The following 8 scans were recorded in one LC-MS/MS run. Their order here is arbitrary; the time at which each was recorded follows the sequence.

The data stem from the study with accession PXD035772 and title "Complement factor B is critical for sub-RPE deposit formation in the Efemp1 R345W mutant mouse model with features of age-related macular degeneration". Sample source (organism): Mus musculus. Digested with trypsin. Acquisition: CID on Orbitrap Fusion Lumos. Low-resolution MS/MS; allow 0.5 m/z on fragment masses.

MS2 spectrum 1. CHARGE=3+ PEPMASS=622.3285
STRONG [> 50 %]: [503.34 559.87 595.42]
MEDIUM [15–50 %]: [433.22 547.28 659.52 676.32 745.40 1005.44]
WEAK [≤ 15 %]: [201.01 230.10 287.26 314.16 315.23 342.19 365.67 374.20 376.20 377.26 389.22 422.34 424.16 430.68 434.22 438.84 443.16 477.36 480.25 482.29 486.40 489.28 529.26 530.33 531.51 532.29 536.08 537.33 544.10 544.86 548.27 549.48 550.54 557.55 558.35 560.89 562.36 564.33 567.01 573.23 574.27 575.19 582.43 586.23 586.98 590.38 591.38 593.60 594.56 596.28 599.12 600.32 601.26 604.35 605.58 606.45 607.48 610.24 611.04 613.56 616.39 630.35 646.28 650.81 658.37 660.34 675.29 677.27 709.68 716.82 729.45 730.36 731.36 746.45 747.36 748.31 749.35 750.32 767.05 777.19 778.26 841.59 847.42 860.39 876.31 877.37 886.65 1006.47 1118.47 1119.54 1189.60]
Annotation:
* 376.20 = y1
* 377.26 = y1 iso1
* 433.22 = y2
* 434.22 = y2 iso1
* 438.84 = b6^2+
* 503.34 = b7^2+
* 529.26 = y3-H2O
* 530.33 = y3-NH3
* 544.86 = y8^2+
* 547.28 = y3
* 548.27 = y3 iso1
* 559.87 = b8^2+
* 595.42 = b9^2+
* 630.35 = b4
* 659.52 = b10^2+ or y10-NH3^2+
* 676.32 = y4
* 677.27 = y4 iso1
* 730.36 = y5-NH3
* 731.36 = y5-NH3 iso1
* 745.40 = b12^2+
* 747.36 = y5
* 748.31 = y5 iso1
* 777.19 = b5
* 778.26 = b5 iso1
* 860.39 = y6
* 876.31 = b6
* 877.37 = b6 iso1
* 1005.44 = b7
* 1006.47 = b7 iso1
* 1118.47 = b8
* 1119.54 = b8 iso1
* 1189.60 = b9
First choice: [TMT6plex]-GDEVM[Oxidation]VELAENGK[TMT6plex], probability 99%
Eluted at 111.0 min

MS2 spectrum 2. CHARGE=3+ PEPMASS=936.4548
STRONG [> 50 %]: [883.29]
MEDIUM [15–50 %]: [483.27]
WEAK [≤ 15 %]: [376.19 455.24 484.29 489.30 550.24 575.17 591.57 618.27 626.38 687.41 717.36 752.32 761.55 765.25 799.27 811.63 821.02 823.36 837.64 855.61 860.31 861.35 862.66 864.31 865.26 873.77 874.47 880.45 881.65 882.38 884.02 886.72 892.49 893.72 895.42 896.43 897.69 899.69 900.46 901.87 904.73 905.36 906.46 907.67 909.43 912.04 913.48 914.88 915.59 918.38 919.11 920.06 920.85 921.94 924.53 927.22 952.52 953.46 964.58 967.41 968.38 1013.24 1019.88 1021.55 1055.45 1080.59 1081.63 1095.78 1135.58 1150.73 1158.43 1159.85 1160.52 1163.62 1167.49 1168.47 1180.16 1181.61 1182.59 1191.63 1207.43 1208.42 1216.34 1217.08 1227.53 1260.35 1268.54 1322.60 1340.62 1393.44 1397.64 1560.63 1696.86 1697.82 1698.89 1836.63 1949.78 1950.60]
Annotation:
* 376.19 = y3
* 483.27 = b3
* 484.29 = b3 iso1
* 489.30 = y4
* 618.27 = y5
* 765.25 = y6
* 880.45 = y7
* 912.04 = b16-H2O^2+
* 924.53 = a8
* 952.52 = b8
* 953.46 = b8 iso1
* 964.58 = b17^2+
* 967.41 = y8
* 968.38 = y8 iso1
* 1167.49 = y10
* 1168.47 = y10 iso1
* 1181.61 = b10
* 1182.59 = b10 iso1
* 1217.08 = b21^2+
* 1260.35 = b22^2+
* 1268.54 = b11
* 1397.64 = b12
First choice: [TMT6plex]-GPVPGDLSQTSEDQSLSDFEISNR, probability 99%
Eluted at 162.2 min

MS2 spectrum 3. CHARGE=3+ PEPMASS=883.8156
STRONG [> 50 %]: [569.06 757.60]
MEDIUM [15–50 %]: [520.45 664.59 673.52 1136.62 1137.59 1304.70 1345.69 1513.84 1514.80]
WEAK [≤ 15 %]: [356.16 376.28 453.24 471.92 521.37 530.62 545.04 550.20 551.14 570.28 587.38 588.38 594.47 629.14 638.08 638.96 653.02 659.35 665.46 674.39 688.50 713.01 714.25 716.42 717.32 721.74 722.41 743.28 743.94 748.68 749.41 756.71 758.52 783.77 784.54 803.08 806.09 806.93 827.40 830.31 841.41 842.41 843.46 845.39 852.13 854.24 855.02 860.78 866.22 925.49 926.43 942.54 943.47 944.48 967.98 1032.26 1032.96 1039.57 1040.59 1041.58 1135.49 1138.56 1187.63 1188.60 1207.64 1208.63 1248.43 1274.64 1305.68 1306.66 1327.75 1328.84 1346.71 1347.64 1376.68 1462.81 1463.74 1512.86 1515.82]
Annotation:
* 520.45 = y7^2+
* 545.04 = b5^2+
* 569.06 = y8^2+
* 587.38 = y3
* 588.38 = y3 iso1
* 594.47 = b6^2+
* 638.08 = b7^2+
* 653.02 = y10^2+
* 664.59 = b8-H2O^2+
* 673.52 = b8^2+
* 757.60 = b10^2+
* 806.09 = b11^2+
* 925.49 = y6-NH3
* 926.43 = y6-NH3 iso1
* 1039.57 = y7
* 1040.59 = y7 iso1
* 1136.62 = y8
* 1187.63 = b6
* 1207.64 = y9
* 1274.64 = b7
* 1304.70 = y10
* 1305.68 = y10 iso1
* 1345.69 = b8
* 1346.71 = b8 iso1
* 1462.81 = y12
* 1463.74 = y12 iso1
* 1513.84 = b10
* 1514.80 = b10 iso1
First choice: [TMT6plex]-K[TMT6plex]EENEVSAPAPPPEEPNK[TMT6plex], probability 99%
Eluted at 77.3 min

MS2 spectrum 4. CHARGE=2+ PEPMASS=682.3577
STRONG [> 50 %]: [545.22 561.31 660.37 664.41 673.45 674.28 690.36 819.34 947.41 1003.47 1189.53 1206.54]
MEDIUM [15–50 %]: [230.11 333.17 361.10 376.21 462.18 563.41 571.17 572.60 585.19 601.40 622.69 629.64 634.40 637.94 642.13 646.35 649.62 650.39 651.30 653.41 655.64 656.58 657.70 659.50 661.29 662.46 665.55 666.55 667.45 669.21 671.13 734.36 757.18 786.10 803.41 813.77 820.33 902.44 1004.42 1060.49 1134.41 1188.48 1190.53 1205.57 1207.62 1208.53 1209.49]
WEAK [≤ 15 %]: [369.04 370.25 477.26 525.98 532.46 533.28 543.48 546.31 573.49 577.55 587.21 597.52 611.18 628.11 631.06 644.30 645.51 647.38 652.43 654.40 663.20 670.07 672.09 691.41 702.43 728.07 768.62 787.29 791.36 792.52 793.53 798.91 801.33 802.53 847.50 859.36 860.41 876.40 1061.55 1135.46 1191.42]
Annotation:
* 333.17 = a1
* 361.10 = b1
* 462.18 = b2
* 533.28 = a3
* 545.22 = y4
* 546.31 = y4 iso1
* 561.31 = b3
* 673.45 = precursor-H2O^2+
* 674.28 = y5
* 690.36 = b4
* 691.41 = b4 iso1
* 801.33 = b5-H2O
* 803.41 = y6
* 819.34 = b5
* 820.33 = b5 iso1
* 902.44 = y7
* 947.41 = b6
* 1003.47 = y8
* 1004.42 = y8 iso1
* 1060.49 = b7
* 1061.55 = b7 iso1
* 1189.53 = b8
* 1190.53 = b8 iso1
First choice: [TMT6plex]-MTVEEQLER, probability 99%
Eluted at 83.5 min

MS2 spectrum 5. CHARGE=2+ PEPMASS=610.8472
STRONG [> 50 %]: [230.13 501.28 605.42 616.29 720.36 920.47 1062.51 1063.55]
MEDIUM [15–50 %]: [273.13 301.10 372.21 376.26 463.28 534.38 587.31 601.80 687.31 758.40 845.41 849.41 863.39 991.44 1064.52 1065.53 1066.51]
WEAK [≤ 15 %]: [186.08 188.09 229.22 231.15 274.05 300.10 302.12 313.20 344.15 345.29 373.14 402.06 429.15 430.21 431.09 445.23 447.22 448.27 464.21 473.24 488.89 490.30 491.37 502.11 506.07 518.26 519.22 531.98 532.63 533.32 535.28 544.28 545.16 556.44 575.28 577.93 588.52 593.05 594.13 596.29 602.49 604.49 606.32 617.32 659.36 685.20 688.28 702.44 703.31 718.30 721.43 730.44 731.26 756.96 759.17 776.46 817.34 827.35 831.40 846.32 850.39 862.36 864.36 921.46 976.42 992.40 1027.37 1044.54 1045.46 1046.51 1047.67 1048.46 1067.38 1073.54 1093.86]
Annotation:
* 273.13 = a1
* 301.10 = b1
* 344.15 = a2
* 372.21 = b2
* 373.14 = b2 iso1
* 376.26 = y1
* 463.28 = y2
* 464.21 = y2 iso1
* 473.24 = a3
* 501.28 = b3
* 502.11 = b3 iso1
* 534.38 = y3
* 535.28 = y3 iso1
* 587.31 = y4-H2O
* 601.80 = precursor-H2O^2+
* 605.42 = y4
* 606.32 = y4 iso1
* 616.29 = b4
* 617.32 = b4 iso1
* 659.36 = a5
* 687.31 = b5
* 688.28 = b5 iso1
* 702.44 = y5-H2O
* 703.31 = y5-NH3
* 720.36 = y5
* 721.43 = y5 iso1
* 758.40 = b6
* 827.35 = b7-H2O
* 831.40 = y6-H2O
* 845.41 = b7
* 846.32 = b7 iso1
* 849.41 = y6
* 850.39 = y6 iso1
* 920.47 = y7
* 921.46 = y7 iso1
First choice: [TMT6plex]-AAEDAASK[TMT6plex], probability 99%
Eluted at 21.1 min

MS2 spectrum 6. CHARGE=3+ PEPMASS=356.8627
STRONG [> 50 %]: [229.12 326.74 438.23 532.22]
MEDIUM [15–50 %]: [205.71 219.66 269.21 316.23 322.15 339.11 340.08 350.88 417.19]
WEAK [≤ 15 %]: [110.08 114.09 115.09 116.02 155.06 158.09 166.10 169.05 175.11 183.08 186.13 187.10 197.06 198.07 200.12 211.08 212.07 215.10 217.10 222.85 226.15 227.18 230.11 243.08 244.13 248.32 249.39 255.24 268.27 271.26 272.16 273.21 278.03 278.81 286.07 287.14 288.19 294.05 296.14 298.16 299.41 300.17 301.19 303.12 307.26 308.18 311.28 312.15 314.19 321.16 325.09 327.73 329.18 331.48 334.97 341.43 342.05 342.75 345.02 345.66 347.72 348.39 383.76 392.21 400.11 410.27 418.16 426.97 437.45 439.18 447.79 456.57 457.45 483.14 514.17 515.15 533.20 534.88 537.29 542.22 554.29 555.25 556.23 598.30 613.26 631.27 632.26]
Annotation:
* 175.11 = y1
* 219.66 = b2^2+
* 269.21 = b3^2+
* 307.26 = y6-H2O^2+
* 316.23 = y6^2+
* 326.74 = b4^2+
* 350.88 = precursor-H2O^3+
* 410.27 = a2
* 417.19 = y4
* 418.16 = y4 iso1
* 438.23 = b2
* 439.18 = b2 iso1
* 532.22 = y5
* 533.20 = y5 iso1
* 631.27 = y6
* 632.26 = y6 iso1
First choice: [TMT6plex]-AHVDGGQR, probability 98%
Eluted at 8.4 min

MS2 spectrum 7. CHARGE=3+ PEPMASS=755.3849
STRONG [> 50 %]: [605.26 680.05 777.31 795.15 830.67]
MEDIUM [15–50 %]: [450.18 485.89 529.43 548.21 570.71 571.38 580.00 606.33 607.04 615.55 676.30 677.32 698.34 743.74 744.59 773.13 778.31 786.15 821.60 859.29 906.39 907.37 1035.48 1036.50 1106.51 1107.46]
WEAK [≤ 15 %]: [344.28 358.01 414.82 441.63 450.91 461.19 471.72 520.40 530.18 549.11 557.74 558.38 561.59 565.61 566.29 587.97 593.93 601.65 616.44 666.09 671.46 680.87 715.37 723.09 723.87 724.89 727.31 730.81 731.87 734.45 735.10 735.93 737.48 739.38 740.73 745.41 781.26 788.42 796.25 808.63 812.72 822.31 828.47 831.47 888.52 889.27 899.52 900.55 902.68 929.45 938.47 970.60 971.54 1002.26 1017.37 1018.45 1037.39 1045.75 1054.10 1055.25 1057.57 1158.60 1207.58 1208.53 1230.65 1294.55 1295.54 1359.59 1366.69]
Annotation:
* 414.82 = b6^2+
* 450.18 = b7^2+
* 461.19 = y4
* 485.89 = b8^2+
* 529.43 = b9^2+
* 548.21 = y5
* 580.00 = b10^2+
* 605.26 = y6
* 606.33 = y6 iso1
* 615.55 = b11^2+
* 676.30 = y7
* 677.32 = y7 iso1
* 680.05 = b12^2+
* 698.34 = b5-NH3
* 715.37 = b5
* 744.59 = b13^2+
* 777.31 = y8
* 778.31 = y8 iso1
* 795.15 = b14^2+
* 821.60 = b15-H2O^2+
* 828.47 = b6
* 830.67 = b15^2+
* 859.29 = b16^2+
* 899.52 = b7
* 902.68 = b17^2+
* 906.39 = y9
* 907.37 = y9 iso1
* 970.60 = b8
* 971.54 = b8 iso1
* 1002.26 = b19^2+
* 1018.45 = y10-NH3
* 1035.48 = y10
* 1036.50 = y10 iso1
* 1045.75 = b20^2+
* 1057.57 = b9
* 1106.51 = y11
* 1107.46 = y11 iso1
* 1158.60 = b10
* 1207.58 = y12
* 1208.53 = y12 iso1
* 1294.55 = y13
* 1295.54 = y13 iso1
First choice: [TMT6plex]-RAGNSLAASTAEETAGSAQSR, probability 99%
Eluted at 39.8 min

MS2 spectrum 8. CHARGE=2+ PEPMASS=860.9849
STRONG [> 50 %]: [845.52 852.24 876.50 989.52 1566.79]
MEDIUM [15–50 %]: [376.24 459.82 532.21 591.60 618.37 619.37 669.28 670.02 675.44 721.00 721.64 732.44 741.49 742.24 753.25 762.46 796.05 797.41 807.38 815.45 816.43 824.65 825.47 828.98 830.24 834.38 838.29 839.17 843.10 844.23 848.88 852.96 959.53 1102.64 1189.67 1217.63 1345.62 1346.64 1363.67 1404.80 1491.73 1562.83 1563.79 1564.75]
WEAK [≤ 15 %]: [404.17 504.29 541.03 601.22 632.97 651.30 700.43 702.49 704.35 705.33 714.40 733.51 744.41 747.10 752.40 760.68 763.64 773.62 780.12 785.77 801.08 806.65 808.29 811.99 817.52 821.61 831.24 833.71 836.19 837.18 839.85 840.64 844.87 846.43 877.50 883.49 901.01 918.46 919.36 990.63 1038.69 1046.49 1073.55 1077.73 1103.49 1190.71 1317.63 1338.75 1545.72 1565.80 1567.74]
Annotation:
* 376.24 = a2 or y1
* 404.17 = b2
* 504.29 = a3 or y2
* 532.21 = b3
* 618.37 = y3
* 619.37 = b4
* 675.44 = y4
* 704.35 = a5
* 714.40 = b5-H2O
* 732.44 = b5
* 733.51 = b5 iso1
* 744.41 = y5-H2O
* 762.46 = y5
* 763.64 = y5 iso1
* 845.52 = b6
* 846.43 = b6 iso1
* 852.24 = precursor-H2O^2+
* 876.50 = y6
* 877.50 = y6 iso1
* 959.53 = b7
* 989.52 = y7
* 990.63 = y7 iso1
* 1102.64 = y8
* 1103.49 = y8 iso1
* 1189.67 = y9
* 1190.71 = y9 iso1
* 1217.63 = b10
* 1345.62 = b11
* 1346.64 = b11 iso1
* 1404.80 = y11
First choice: [TMT6plex]-SSQSLLNSGNQK[TMT6plex], probability 99%
Eluted at 66.7 min